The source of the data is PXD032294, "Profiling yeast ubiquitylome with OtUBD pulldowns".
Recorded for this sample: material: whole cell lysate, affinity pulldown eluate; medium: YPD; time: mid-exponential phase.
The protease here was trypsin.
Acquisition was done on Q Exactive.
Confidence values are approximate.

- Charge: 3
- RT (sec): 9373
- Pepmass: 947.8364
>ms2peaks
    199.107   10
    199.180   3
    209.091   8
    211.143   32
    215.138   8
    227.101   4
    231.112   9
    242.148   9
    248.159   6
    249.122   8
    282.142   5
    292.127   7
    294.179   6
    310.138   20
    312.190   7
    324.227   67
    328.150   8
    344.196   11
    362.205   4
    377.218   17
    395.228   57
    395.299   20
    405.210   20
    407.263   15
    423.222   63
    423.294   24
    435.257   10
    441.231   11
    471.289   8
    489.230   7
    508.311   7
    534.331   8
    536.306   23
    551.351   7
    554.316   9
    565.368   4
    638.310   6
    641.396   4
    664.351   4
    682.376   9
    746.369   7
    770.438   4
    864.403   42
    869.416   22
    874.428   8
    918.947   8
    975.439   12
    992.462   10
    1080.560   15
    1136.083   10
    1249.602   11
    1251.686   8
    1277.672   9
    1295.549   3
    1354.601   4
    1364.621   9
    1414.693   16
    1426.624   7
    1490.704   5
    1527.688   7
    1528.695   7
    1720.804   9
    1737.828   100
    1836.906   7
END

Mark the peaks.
{"a2": 199.107, "b2-H2O": 209.091, "PL internal": 211.143, "TI internal": 215.138, "b2": 227.101, "LQ internal": 242.148, "y2": 248.159, "PTI-H2O internal": 294.179, "b3-H2O": 310.138, "PTI internal": 312.190, "PLL internal": 324.227, "b3": 328.150, "b4-H2O": 423.222, "PLLV internal": 423.294, "b4": 441.231, "PLYD internal": 489.230, "b5-H2O": 536.306, "b5": 554.316, "y5": 638.310, "b6": 682.376, "PLYDEK internal": 746.369, "y7": 864.403, "y14++": 869.416, "y15++": 918.947, "y8-NH3": 975.439, "y8": 992.462, "y18++": 1080.560, "y19-NH3++": 1136.083, "y10": 1249.602, "y11": 1364.621, "y12": 1527.688, "y12 iso1": 1528.695, "y14-NH3": 1720.804, "y14": 1737.828, "y15": 1836.906}

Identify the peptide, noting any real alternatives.
1) EPTILQPLLVPLYDEKQPEFNETK - secure

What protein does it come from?
Glutamate synthase [NADH] (GLT1, Q12680), residues 182 to 205.

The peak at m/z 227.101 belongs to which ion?
Ion b2 is the peak at m/z 227.101: the first 2 residues (EP), charge 1+.

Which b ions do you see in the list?
b2, b3, b4, b5 and b6.

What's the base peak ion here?
The peak at m/z 1737.828 comes from y14, that is, the last 14 residues (PLYDEKQPEFNETK), charge 1+.